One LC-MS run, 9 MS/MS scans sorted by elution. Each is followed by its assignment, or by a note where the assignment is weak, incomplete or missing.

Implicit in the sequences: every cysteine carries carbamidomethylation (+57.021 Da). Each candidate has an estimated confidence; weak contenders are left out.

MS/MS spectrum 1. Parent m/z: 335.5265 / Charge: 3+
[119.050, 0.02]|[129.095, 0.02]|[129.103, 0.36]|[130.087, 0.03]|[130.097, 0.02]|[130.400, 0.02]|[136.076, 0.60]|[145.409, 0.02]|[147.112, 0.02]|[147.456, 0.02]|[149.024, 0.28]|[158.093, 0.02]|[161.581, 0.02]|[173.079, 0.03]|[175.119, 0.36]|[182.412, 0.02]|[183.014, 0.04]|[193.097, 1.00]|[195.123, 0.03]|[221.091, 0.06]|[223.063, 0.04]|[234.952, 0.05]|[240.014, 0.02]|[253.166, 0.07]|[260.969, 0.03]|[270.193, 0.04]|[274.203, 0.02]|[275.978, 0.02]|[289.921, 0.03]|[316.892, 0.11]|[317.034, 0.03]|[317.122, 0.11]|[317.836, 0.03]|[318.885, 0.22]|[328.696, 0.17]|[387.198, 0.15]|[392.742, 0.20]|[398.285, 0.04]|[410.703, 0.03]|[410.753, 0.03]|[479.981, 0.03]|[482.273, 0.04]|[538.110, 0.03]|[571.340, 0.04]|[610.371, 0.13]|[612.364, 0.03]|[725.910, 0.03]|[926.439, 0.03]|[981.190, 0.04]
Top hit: GYKLRPDR (probable)
Fragment matches: 136.076 is immonium Y, 158.093 is y1-NH3, 175.119 is y1, 193.097 is a2, 221.091 is b2, 270.193 is internal-LR, 328.696 is y5++, 387.198 is y3, 392.742 is y6++, 398.285 is internal-KLR, 482.273 is internal-LRPD

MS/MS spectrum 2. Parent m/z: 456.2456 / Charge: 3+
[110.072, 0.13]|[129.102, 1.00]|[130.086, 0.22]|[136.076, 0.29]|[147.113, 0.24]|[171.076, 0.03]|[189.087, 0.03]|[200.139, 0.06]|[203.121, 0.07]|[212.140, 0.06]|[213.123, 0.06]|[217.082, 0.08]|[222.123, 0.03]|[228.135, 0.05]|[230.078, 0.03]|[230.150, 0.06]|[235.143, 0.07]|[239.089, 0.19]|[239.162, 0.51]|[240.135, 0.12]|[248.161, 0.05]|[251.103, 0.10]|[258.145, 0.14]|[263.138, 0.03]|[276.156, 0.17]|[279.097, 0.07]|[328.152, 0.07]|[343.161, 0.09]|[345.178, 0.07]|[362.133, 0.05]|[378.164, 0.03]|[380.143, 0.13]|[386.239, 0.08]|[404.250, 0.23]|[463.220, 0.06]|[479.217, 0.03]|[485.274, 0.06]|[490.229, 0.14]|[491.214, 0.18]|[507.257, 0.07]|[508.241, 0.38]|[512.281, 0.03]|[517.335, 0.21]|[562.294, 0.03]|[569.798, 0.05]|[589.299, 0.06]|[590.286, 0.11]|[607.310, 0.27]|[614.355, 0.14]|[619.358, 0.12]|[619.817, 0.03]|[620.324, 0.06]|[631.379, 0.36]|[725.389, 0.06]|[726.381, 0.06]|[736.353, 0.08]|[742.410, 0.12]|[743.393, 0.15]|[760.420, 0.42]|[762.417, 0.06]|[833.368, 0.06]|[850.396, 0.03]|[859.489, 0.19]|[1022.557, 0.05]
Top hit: KTN(+0.98)YVENLKEK (confident)
Fragment matches: 129.102 is y1-H2O, 130.086 is y1-NH3, 136.076 is immonium Y, 147.113 is y1, 189.087 is internal-TN(+0.98)-CO, 200.139 is internal-NL-CO, 212.140 is b2-H2O, 213.123 is b2-NH3, 217.082 is internal-TN(+0.98), 228.135 is internal-NL, 230.150 is b2, 235.143 is internal-YV-CO, 251.103 is internal-N(+0.98)Y-CO, 258.145 is y2-H2O, 263.138 is internal-YV, 276.156 is y2, 279.097 is internal-N(+0.98)Y, 328.152 is b3-NH3, 343.161 is internal-VEN, 345.178 is b3, 362.133 is internal-TN(+0.98)Y-H2O, 378.164 is internal-N(+0.98)YV, 380.143 is internal-TN(+0.98)Y, 386.239 is y3-H2O, 404.250 is y3, 479.217 is internal-TN(+0.98)YV, 485.274 is internal-ENLK, 490.229 is b4-H2O, 491.214 is b4-NH3, 508.241 is b4, 517.335 is y4, 589.299 is b5-H2O, 590.286 is b5-NH3, 607.310 is b5, 614.355 is y5-NH3, 619.817 is y10++, 631.379 is y5, 736.353 is b6, 742.410 is y6-H2O, 743.393 is y6-NH3, 760.420 is y6, 833.368 is b7-NH3, 850.396 is b7, 859.489 is y7, 1022.557 is y8

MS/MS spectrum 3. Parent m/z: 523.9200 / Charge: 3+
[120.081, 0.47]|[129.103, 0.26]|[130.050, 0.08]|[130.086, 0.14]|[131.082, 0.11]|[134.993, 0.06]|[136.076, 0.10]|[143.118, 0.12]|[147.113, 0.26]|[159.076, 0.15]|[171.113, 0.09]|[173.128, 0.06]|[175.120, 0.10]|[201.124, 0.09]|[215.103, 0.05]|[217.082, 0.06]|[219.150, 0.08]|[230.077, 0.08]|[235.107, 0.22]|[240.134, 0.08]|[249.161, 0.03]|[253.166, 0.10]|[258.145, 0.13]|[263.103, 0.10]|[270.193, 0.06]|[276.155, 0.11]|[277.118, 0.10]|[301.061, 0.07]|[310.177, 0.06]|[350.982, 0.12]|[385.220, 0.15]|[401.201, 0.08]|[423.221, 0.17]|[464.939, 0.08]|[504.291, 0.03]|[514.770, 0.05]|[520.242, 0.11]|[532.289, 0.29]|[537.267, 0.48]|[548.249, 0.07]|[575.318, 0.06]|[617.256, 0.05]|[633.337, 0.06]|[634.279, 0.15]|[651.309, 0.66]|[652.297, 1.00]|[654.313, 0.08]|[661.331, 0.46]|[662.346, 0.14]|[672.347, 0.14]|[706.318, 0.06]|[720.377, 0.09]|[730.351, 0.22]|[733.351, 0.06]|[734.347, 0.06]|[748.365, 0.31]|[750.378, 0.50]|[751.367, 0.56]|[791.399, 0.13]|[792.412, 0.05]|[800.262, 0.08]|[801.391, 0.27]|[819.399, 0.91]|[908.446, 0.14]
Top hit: LRDFESAVNNFEK isolated at M+1 (possible); LRDFESAVN(+0.98)NFEK (unlikely)
Fragment matches (first sequence): 120.081 is immonium F, 129.103 is y1-H2O, 130.086 is y1-NH3, 131.082 is internal-SA-CO, 143.118 is internal-AV-CO, 147.113 is y1, 159.076 is internal-SA, 171.113 is internal-AV, 217.082 is internal-ES, 235.107 is internal-DF-CO, 253.166 is b2-NH3, 258.145 is y2-H2O, 263.103 is internal-DF, 270.193 is b2, 276.155 is y2, 277.118 is internal-FE, 385.220 is b3, 401.201 is b7-H2O++, 423.221 is y3, 504.291 is a4, 520.242 is y4-NH3, 532.289 is b4, 537.267 is y4, 548.249 is internal-RDFE, 633.337 is a5, 634.279 is y5-NH3, 651.309 is y5, 661.331 is b5, 730.351 is b6-H2O, 733.351 is y6-NH3, 748.365 is b6, 750.378 is y6, 801.391 is b7-H2O, 819.399 is b7, 908.446 is y8

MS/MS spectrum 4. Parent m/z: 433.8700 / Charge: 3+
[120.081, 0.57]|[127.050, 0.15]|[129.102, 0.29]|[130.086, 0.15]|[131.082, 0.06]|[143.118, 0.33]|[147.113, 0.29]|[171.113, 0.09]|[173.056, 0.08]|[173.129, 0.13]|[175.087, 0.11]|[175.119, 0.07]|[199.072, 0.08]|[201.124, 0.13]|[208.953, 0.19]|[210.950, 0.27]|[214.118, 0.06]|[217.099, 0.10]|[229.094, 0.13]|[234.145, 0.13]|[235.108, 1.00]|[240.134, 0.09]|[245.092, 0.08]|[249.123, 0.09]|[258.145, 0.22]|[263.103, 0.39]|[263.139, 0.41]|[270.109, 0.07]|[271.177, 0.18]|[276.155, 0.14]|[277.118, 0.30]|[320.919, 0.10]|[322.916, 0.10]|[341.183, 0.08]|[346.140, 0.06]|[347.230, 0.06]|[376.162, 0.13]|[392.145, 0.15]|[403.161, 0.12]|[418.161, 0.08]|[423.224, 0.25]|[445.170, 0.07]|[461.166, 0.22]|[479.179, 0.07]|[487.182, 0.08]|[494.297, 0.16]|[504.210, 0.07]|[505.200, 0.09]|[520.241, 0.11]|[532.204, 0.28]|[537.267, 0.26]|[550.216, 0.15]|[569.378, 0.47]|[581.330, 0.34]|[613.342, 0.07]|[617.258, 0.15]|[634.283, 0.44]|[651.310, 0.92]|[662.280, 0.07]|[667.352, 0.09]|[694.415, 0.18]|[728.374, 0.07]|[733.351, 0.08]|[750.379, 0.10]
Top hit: DFESAVNNFEK (probable)
Fragment matches: 120.081 is immonium F, 129.102 is y1-H2O, 130.086 is y1-NH3, 143.118 is internal-AV-CO, 147.113 is y1, 171.113 is internal-AV, 214.118 is internal-VN, 229.094 is internal-NN, 235.108 is a2, 245.092 is b2-H2O, 249.123 is internal-FE-CO, 258.145 is y2-H2O, 263.103 is b2, 276.155 is y2, 277.118 is internal-FE, 376.162 is internal-NNF, 392.145 is b3, 423.224 is y3, 461.166 is b4-H2O, 479.179 is b4, 520.241 is y4-NH3, 532.204 is b5-H2O, 537.267 is y4, 550.216 is b5, 634.283 is y5-NH3, 651.310 is y5, 733.351 is y6-NH3, 750.379 is y6

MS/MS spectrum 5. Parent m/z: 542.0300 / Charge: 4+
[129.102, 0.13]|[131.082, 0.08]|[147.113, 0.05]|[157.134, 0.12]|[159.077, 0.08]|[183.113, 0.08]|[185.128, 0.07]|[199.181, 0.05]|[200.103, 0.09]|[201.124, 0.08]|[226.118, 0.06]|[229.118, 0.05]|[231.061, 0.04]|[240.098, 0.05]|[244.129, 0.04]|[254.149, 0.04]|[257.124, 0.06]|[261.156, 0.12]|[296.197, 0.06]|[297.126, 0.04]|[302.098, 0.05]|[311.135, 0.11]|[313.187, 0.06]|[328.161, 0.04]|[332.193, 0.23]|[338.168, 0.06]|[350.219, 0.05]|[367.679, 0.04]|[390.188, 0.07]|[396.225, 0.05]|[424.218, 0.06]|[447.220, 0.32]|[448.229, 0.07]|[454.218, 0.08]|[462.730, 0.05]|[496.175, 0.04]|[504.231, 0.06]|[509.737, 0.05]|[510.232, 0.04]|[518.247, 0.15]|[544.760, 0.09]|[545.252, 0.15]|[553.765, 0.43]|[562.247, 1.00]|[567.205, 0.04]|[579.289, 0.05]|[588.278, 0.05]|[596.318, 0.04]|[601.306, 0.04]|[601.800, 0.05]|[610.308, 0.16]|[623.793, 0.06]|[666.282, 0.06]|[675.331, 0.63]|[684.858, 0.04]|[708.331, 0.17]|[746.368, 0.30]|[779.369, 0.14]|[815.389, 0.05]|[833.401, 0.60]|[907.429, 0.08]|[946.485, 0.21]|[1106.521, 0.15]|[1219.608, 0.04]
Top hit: LVHNN(+0.98)EAQQAIISALDDANK (possible); LVHN(+0.98)NEAQQAIISALDDANK (unlikely)
Fragment matches (first sequence): 129.102 is y1-H2O, 131.082 is y2++, 147.113 is y1, 157.134 is internal-AI-CO, 159.077 is internal-SA, 183.113 is internal-IS-H2O, 185.128 is internal-AI, 200.103 is internal-AQ, 201.124 is internal-IS, 229.118 is internal-LD, 231.061 is internal-DD, 244.129 is y2-NH3, 257.124 is internal-QQ, 261.156 is y2, 302.098 is internal-DDA, 313.187 is internal-QAI, 328.161 is internal-AQQ, 332.193 is y3, 338.168 is y6++, 350.219 is b3, 390.188 is b7++, 447.220 is y4, 454.218 is b8++, 496.175 is internal-HNN(+0.98)E, 509.737 is b9-NH3++, 518.247 is b9++, 544.760 is b10-H2O++, 545.252 is b10-NH3++, 553.765 is b10++, 562.247 is y5, 579.289 is b5, 601.306 is b11-H2O++, 601.800 is b11-NH3++, 610.308 is b11++, 675.331 is y6, 684.858 is y13-H2O++, 708.331 is b6, 746.368 is y7, 779.369 is b7, 815.389 is y8-H2O, 833.401 is y8, 907.429 is b8, 946.485 is y9, 1106.521 is b10, 1219.608 is b11

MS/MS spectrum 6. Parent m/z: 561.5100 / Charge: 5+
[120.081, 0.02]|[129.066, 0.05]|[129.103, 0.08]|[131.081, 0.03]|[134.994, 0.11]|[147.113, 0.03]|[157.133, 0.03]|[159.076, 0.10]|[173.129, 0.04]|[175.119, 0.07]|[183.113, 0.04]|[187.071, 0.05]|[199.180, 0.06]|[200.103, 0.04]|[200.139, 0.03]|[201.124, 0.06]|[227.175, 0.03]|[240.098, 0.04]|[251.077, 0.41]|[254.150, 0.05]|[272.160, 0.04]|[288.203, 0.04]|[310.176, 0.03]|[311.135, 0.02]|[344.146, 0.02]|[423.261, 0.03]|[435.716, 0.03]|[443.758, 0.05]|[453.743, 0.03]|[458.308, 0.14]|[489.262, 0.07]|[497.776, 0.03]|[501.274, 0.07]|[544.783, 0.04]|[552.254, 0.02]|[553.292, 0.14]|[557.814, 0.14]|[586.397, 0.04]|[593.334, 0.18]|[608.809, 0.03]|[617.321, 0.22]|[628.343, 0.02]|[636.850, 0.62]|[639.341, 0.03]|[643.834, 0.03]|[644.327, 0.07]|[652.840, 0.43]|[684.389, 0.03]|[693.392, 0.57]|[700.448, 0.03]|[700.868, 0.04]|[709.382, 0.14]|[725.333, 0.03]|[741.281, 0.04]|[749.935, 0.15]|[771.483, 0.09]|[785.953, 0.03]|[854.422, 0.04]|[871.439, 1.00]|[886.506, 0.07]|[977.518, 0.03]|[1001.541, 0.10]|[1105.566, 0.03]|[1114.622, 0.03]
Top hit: AKLVHNNEAQQAIISALDDANKGIIR isolated at M+1 (probable)
Fragment matches: 131.081 is internal-SA-CO, 159.076 is internal-SA, 173.129 is internal-IS-CO, 175.119 is y1, 183.113 is b2-NH3, 187.071 is internal-DA, 199.180 is internal-II-CO, 200.103 is internal-AQ, 200.139 is b2, 201.124 is internal-IS, 227.175 is internal-II, 254.150 is internal-ISA-H2O, 272.160 is internal-ISA, 288.203 is y2, 344.146 is internal-LDD, 443.758 is y8++, 453.743 is b8++, 458.308 is y4, 489.262 is b9++, 501.274 is y9++, 544.783 is b10-NH3++, 553.292 is b10++, 557.814 is y10++, 593.334 is y11++, 608.809 is b11-NH3++, 617.321 is b11++, 628.343 is y12-NH3++, 636.850 is y12++, 643.834 is b12-H2O++, 644.327 is b12-NH3++, 652.840 is b12++, 684.389 is y13-H2O++, 693.392 is y13++, 700.448 is y6, 700.868 is b13-NH3++, 709.382 is b13++, 749.935 is y14++, 771.483 is y7, 886.506 is y8, 977.518 is b9, 1001.541 is y9, 1114.622 is y10

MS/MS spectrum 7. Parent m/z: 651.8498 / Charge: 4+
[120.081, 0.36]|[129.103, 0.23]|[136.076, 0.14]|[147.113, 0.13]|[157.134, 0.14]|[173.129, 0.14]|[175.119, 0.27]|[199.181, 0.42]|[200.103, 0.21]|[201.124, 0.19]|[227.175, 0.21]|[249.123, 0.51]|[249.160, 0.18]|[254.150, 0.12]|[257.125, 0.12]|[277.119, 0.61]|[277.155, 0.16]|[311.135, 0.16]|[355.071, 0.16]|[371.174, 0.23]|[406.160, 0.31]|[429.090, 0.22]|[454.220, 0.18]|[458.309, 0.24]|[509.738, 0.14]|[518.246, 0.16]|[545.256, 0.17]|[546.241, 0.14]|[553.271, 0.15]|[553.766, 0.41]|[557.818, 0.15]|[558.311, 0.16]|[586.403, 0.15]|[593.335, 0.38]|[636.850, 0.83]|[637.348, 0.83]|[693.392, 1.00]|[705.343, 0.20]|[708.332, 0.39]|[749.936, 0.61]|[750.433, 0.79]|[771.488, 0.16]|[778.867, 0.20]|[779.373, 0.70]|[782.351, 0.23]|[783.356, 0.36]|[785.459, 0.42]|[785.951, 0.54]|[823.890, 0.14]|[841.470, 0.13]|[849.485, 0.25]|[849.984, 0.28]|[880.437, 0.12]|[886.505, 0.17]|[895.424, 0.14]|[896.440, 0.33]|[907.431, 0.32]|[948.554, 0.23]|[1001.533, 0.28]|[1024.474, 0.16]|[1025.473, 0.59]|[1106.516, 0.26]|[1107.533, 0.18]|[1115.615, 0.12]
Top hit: LVHN(+0.98)NEAQQAIISALDDANKGIIR (possible); LVHNN(+0.98)EAQQAIISALDDANKGIIR (possible)
Fragment matches (first sequence): 173.129 is internal-IS-CO, 175.119 is y1, 199.181 is internal-II-CO, 200.103 is internal-AQ, 201.124 is internal-IS, 227.175 is internal-II, 257.125 is internal-QQ, 454.220 is b8++, 458.309 is y4, 509.738 is b9-NH3++, 518.246 is b9++, 545.256 is b10-NH3++, 553.766 is b10++, 557.818 is y10++, 586.403 is y5, 593.335 is y11++, 636.850 is y12++, 637.348 is y12++ isotope, 693.392 is y13++, 708.332 is b6, 749.936 is y14++, 750.433 is y14++ isotope, 771.488 is y7, 779.373 is b7, 785.459 is y15++, 849.485 is y16++, 849.984 is y16++ isotope, 886.505 is y8, 907.431 is b8, 1001.533 is y9, 1106.516 is b10

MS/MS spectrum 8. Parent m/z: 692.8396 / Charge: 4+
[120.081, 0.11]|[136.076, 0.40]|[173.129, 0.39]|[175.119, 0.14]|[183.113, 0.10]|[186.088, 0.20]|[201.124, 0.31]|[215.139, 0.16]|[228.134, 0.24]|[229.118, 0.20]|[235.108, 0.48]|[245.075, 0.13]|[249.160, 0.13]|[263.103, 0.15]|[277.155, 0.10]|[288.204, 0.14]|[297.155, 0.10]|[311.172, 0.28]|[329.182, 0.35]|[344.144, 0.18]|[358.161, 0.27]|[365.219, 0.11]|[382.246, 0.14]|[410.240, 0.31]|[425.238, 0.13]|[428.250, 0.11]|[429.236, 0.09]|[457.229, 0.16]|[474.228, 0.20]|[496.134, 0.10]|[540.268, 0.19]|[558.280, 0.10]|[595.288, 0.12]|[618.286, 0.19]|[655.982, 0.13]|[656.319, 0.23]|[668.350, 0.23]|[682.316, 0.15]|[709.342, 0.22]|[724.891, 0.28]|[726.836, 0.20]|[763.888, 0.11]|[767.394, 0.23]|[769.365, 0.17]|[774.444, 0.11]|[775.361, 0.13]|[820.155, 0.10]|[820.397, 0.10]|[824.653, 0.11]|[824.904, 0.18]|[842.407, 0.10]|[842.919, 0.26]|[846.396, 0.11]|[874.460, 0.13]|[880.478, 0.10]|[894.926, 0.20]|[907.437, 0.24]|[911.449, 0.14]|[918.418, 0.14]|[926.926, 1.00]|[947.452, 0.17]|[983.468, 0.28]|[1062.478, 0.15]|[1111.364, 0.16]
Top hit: GGLTVEDLIM(+15.99)TGINYLDTHSNFWR (probable)
Fragment matches: 120.081 is immonium F, 136.076 is immonium Y, 175.119 is y1, 228.134 is b3, 311.172 is b4-H2O, 329.182 is b4, 344.144 is internal-VED, 358.161 is internal-EDL, 410.240 is b5-H2O, 428.250 is b5, 457.229 is internal-VEDL, 474.228 is y7++, 709.342 is y5, 726.836 is y11++, 767.394 is b8-H2O, 846.396 is y6, 880.478 is b9-H2O, 926.926 is y15-H2O++, 947.452 is y7, 983.468 is y16-H2O++, 1062.478 is y8

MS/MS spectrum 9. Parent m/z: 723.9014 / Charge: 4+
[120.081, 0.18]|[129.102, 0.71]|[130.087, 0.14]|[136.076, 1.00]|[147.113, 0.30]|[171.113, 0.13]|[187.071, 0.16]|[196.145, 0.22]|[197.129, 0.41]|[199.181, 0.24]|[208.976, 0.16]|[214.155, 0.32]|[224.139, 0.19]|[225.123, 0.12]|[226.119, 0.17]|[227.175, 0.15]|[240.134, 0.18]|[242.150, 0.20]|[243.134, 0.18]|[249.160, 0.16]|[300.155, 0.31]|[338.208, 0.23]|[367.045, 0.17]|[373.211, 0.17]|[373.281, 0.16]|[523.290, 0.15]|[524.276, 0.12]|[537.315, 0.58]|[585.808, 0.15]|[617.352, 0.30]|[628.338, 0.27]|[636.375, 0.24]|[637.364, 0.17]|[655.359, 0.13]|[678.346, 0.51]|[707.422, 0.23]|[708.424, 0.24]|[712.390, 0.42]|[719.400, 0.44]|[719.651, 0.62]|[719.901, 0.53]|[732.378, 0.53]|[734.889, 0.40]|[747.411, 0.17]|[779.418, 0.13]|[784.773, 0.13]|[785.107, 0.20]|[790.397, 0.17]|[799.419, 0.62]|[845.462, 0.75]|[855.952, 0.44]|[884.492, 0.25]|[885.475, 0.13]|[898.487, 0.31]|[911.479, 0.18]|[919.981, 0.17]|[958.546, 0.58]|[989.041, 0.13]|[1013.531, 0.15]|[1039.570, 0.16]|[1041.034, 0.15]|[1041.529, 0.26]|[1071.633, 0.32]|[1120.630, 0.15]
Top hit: QLLGELYVDKEYLEKLLLDEDLIK (probable)
Fragment matches: 129.102 is y1-H2O, 130.087 is y1-NH3, 136.076 is immonium Y, 147.113 is y1, 171.113 is internal-LG, 187.071 is internal-GE, 199.181 is internal-LL-CO, 214.155 is a2, 224.139 is b2-H2O, 225.123 is b2-NH3, 227.175 is internal-LL, 242.150 is b2, 243.134 is internal-EL, 300.155 is internal-LGE, 338.208 is b3-NH3, 373.281 is y3, 523.290 is b5-H2O, 524.276 is b5-NH3, 617.352 is y5, 636.375 is b6-H2O, 719.400 is p-H2O++++, 719.651 is p-NH3++++, 719.901 is p-NH3++++ isotope, 732.378 is y6, 784.773 is y19+++, 785.107 is y19+++ isotope, 845.462 is y7, 884.492 is y22+++, 911.479 is b15++, 958.546 is y8, 989.041 is y16++, 1013.531 is b9-H2O, 1071.633 is y9

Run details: Sample origin: Homo sapiens. Digestion enzyme: trypsin. Fragmentation was carried out by HCD.